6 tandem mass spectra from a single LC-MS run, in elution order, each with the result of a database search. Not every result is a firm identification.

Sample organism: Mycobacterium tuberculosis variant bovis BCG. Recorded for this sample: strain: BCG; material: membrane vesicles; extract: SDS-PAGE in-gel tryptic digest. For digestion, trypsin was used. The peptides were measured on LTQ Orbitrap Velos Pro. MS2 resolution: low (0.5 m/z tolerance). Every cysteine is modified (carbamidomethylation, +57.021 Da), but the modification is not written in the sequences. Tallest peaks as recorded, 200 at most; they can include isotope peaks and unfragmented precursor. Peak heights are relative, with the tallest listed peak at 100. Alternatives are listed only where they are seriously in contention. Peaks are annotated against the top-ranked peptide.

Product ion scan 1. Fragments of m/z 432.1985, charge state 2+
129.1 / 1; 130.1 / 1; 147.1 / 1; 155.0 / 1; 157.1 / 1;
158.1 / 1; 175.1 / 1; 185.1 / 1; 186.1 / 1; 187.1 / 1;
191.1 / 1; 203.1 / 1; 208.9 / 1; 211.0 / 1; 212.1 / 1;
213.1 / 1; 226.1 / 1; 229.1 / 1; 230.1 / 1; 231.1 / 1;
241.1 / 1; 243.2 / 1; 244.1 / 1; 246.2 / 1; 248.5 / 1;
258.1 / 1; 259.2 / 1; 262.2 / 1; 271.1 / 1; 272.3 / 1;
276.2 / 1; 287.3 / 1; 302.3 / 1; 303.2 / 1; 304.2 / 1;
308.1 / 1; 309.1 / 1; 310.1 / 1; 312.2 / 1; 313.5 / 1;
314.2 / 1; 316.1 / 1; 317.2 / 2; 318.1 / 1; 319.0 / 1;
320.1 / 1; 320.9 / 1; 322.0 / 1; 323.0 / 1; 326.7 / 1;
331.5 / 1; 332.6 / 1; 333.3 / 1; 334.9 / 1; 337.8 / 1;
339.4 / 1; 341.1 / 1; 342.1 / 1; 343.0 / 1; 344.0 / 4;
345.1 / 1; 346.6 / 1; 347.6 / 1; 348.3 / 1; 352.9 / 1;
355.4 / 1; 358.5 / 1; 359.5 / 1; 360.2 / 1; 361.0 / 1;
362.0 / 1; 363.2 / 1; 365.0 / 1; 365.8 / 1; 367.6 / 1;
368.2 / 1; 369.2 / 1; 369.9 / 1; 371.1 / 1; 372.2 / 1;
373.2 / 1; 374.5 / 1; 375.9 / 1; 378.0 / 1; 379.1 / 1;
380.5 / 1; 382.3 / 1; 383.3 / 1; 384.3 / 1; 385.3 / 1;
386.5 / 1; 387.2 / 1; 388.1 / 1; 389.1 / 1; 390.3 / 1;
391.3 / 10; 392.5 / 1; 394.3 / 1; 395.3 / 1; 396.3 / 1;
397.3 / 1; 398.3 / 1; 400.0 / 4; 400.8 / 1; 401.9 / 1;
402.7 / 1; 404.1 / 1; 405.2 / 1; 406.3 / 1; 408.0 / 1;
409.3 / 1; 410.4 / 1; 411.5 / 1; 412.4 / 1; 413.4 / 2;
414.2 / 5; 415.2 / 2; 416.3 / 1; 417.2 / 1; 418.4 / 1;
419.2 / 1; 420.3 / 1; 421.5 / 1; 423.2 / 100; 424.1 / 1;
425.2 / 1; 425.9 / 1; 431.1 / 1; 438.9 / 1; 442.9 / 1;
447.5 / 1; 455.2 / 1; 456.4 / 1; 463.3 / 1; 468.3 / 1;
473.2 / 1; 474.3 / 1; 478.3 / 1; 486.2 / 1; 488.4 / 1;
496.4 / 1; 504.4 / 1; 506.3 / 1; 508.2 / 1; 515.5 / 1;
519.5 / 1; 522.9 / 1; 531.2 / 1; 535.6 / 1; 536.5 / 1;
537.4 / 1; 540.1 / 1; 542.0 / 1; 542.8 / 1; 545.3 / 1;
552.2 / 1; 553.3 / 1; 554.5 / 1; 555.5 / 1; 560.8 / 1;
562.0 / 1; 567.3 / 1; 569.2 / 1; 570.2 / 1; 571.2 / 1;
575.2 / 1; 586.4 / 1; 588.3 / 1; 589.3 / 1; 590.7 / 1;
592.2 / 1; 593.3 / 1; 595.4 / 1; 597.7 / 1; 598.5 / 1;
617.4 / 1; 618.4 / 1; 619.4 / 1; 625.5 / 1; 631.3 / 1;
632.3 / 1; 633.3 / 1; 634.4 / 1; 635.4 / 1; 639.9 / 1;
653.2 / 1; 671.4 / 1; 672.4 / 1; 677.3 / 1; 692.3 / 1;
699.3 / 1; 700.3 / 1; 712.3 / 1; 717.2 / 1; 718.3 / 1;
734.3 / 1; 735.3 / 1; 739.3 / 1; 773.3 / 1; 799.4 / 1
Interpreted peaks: -
Suggested sequence: unidentified

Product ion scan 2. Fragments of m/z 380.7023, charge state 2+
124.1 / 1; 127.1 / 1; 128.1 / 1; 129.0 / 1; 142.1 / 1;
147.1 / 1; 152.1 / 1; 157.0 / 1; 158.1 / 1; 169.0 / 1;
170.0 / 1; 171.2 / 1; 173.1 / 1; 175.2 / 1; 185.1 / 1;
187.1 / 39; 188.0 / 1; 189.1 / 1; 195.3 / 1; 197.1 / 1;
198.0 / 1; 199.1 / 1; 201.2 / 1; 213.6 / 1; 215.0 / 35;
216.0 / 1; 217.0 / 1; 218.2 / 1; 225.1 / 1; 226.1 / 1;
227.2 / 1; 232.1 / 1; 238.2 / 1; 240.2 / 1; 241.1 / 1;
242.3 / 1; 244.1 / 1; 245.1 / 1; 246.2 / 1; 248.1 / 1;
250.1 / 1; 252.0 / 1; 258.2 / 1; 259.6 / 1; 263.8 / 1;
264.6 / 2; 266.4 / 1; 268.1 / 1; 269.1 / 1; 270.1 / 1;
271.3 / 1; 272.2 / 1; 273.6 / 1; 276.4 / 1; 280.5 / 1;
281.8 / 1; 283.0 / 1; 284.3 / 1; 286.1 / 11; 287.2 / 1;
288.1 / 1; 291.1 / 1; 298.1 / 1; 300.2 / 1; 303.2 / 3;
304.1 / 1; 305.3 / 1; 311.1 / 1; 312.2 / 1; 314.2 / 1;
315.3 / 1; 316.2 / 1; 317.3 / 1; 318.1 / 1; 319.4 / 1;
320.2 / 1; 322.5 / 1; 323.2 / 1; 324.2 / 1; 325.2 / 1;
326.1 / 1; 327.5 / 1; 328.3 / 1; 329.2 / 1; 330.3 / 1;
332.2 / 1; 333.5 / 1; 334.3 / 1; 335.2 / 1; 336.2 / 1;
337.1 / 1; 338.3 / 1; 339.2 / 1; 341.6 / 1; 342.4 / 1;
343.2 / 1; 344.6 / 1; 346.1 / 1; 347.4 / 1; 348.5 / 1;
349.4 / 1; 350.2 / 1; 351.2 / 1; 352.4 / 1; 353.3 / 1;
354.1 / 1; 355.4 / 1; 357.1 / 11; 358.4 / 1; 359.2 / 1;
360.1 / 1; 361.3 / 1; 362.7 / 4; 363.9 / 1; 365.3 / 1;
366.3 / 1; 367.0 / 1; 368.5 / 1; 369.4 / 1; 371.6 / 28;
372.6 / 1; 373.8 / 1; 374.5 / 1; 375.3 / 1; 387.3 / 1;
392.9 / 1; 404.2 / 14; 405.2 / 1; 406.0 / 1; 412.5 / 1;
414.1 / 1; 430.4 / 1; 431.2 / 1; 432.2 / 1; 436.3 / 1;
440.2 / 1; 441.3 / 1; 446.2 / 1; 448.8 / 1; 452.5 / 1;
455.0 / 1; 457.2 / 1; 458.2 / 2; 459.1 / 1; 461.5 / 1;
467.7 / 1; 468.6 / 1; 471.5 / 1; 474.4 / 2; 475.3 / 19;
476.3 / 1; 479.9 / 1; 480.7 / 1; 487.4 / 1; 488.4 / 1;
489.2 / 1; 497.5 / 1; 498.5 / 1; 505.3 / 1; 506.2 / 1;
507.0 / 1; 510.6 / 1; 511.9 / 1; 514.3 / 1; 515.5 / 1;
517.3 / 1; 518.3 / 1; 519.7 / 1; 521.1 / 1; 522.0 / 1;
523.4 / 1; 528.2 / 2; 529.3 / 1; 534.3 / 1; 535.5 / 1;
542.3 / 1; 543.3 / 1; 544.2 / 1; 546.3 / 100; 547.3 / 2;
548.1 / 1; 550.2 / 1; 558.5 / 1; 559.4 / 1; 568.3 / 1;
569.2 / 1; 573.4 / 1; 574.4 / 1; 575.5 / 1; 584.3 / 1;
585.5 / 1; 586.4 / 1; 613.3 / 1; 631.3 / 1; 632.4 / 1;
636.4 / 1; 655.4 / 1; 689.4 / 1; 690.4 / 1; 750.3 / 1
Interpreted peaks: 546.3 y5, 187.1 a2, 215.0 b2, 371.6 p-H2O++, 475.3 y4, 404.2 y3, 286.1 b3, 357.1 b4, 303.2 y2, 547.3 y5 isotope, 528.2 y5-H2O, 529.3 y5-H2O isotope, 405.2 y3 isotope, 476.3 y4 isotope
Suggested sequence: DVAATQR
Assignment confidence: probable, 85%
Close rivals: nothing close

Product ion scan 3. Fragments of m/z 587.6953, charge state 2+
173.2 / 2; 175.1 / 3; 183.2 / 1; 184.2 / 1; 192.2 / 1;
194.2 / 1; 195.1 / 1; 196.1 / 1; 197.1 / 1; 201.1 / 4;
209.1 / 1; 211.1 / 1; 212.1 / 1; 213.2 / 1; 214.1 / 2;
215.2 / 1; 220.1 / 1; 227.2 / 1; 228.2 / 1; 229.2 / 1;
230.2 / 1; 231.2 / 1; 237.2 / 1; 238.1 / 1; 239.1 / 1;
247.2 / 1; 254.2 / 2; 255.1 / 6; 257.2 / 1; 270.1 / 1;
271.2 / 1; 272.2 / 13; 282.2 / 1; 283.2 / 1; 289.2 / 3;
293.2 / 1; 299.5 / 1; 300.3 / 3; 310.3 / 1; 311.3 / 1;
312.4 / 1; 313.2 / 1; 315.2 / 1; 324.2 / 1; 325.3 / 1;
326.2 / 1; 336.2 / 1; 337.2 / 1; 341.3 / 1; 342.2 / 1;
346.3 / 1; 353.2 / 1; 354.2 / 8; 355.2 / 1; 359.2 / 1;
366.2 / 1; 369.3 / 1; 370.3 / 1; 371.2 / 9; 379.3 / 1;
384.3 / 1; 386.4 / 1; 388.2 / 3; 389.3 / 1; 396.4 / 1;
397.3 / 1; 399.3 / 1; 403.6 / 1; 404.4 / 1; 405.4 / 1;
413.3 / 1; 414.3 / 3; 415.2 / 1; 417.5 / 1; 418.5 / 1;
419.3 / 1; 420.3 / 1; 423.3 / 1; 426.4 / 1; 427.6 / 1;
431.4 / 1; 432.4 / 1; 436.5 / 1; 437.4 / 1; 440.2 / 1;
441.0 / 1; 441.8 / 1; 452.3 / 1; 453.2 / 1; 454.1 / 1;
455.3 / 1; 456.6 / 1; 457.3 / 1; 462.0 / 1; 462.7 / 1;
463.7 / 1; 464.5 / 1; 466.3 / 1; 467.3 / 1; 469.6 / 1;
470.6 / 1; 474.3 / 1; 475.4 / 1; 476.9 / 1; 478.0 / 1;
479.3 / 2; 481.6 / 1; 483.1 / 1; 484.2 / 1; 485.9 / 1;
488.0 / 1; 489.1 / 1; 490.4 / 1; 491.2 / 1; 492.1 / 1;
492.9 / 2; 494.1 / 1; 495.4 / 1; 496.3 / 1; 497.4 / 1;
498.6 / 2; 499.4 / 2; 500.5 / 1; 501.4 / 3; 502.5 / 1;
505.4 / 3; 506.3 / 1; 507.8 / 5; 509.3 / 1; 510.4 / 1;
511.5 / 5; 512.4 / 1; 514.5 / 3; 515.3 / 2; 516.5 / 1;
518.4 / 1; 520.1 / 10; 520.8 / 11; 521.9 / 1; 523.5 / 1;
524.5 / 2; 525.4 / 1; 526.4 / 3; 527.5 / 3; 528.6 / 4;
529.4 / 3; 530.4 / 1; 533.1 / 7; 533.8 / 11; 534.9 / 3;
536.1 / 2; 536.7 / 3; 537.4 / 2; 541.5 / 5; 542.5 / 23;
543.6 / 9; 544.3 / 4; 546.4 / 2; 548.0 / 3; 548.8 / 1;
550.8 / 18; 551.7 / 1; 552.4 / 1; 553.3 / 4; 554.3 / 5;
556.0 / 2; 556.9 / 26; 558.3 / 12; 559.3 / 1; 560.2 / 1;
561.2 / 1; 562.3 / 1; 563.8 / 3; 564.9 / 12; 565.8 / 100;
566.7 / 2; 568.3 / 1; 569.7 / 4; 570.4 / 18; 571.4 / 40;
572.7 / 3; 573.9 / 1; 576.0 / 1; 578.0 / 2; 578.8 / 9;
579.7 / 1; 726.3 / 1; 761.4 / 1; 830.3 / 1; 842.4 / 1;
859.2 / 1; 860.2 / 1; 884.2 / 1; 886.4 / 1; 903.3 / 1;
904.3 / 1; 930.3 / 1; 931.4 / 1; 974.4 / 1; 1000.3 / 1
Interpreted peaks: -
Suggested sequence: unassigned

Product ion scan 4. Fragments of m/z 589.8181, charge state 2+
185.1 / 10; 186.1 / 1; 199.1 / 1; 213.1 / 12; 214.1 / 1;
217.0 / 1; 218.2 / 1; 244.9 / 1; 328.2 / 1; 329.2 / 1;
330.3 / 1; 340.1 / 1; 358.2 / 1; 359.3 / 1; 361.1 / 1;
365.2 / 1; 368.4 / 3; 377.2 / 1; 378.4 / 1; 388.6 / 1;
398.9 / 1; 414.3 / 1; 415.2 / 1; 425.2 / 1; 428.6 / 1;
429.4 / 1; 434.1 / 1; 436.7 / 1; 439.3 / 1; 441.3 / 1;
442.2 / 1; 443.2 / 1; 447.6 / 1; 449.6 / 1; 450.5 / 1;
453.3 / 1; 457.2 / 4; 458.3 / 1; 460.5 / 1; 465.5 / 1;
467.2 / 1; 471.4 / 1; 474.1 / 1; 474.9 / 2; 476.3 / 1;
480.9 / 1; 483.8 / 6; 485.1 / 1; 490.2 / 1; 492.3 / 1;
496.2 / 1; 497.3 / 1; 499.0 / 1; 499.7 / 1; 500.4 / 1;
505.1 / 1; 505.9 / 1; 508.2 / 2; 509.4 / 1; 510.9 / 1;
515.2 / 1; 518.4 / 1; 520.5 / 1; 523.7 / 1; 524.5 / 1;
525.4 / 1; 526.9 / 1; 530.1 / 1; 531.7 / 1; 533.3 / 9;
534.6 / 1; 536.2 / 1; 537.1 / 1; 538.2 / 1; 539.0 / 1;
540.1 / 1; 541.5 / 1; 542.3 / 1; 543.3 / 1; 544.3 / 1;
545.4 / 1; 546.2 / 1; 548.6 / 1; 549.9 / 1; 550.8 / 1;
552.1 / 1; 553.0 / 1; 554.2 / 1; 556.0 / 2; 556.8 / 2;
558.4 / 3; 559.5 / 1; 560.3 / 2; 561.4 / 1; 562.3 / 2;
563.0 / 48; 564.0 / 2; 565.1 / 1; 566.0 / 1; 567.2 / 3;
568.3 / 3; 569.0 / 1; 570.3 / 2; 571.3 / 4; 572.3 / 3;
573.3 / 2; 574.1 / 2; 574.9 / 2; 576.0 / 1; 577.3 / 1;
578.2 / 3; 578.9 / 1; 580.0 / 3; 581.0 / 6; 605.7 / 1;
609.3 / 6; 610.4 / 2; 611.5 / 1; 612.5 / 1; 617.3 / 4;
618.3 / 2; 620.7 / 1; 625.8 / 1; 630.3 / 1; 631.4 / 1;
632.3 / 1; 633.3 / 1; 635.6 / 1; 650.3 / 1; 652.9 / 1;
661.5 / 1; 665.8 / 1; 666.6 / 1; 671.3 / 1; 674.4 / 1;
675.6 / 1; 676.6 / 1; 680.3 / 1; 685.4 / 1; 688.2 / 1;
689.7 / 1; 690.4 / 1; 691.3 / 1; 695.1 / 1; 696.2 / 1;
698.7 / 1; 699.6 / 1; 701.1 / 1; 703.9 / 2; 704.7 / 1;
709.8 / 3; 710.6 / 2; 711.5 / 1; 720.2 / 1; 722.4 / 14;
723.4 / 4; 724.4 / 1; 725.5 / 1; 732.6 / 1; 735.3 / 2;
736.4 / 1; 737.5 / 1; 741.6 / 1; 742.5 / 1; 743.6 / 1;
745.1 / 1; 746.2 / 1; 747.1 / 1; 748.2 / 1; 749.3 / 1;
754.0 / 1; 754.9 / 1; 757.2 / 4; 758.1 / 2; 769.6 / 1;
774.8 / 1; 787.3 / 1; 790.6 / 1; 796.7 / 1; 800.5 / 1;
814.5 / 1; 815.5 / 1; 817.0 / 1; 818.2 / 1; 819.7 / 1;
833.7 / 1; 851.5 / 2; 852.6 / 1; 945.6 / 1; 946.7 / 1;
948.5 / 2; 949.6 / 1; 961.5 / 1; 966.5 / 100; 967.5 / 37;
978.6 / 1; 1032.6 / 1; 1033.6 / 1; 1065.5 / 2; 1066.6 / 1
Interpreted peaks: -
Suggested sequence: unassigned

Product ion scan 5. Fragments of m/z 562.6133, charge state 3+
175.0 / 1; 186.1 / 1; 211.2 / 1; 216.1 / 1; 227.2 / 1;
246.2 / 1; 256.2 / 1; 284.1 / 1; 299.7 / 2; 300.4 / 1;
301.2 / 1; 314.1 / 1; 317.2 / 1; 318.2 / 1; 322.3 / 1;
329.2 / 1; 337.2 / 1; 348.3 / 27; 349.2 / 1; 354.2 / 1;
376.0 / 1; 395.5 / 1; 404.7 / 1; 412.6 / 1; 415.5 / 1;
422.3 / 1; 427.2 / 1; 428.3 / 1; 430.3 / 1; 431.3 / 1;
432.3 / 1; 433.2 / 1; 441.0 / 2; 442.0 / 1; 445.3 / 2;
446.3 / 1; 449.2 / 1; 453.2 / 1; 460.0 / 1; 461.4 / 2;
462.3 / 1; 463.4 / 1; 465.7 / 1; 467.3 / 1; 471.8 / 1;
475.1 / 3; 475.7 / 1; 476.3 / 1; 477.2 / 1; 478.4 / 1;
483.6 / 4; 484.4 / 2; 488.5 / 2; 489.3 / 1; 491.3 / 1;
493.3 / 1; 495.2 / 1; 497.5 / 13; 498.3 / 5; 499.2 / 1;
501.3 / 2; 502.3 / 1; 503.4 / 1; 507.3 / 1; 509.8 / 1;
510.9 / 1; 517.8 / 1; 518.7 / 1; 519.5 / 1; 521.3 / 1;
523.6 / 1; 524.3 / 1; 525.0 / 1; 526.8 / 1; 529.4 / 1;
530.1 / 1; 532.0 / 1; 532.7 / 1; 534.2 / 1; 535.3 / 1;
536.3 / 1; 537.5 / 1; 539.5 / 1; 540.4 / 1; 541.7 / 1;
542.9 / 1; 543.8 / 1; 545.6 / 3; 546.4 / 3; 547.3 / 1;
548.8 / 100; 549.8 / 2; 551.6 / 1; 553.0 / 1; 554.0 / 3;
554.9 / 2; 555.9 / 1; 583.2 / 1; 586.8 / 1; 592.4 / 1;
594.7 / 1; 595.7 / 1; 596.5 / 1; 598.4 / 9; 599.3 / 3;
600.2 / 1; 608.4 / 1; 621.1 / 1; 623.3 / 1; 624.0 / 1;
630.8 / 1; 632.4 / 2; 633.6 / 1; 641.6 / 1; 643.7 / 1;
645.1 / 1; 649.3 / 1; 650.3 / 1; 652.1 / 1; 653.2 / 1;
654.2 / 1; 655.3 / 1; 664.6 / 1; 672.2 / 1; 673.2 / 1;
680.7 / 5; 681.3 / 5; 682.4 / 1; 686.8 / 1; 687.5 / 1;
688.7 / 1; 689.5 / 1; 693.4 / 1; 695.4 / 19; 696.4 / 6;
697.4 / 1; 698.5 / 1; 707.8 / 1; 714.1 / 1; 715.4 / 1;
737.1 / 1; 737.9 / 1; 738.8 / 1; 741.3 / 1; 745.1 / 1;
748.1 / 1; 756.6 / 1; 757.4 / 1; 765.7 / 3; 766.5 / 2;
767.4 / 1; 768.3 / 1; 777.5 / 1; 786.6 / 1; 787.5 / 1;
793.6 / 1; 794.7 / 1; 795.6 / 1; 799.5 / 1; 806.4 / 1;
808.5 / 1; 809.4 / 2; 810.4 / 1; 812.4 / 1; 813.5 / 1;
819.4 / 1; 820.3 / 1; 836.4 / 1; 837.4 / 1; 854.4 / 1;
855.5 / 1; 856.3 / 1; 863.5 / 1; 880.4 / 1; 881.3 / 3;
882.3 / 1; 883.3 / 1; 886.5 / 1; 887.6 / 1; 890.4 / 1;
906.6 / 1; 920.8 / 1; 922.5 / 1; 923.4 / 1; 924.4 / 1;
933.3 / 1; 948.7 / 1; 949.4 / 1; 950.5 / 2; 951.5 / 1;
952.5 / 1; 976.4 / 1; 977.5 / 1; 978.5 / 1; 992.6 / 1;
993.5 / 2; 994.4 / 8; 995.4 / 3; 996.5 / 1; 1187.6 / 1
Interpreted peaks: -
Suggested sequence: none found

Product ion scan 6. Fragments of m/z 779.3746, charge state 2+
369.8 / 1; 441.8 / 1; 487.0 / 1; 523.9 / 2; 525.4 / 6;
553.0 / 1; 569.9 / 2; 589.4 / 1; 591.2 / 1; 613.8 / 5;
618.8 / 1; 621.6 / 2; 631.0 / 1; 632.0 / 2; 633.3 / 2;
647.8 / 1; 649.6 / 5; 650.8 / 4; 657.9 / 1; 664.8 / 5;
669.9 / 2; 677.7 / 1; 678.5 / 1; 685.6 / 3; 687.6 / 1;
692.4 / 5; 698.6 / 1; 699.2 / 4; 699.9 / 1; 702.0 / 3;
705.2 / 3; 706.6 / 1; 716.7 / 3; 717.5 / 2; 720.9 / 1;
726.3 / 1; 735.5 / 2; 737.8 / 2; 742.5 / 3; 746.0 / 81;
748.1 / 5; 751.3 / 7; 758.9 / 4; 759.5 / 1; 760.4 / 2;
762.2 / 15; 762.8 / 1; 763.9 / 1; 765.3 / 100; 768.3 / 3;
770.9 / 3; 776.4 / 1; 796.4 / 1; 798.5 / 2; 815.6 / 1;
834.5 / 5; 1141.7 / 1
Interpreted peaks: -
Suggested sequence: no reliable match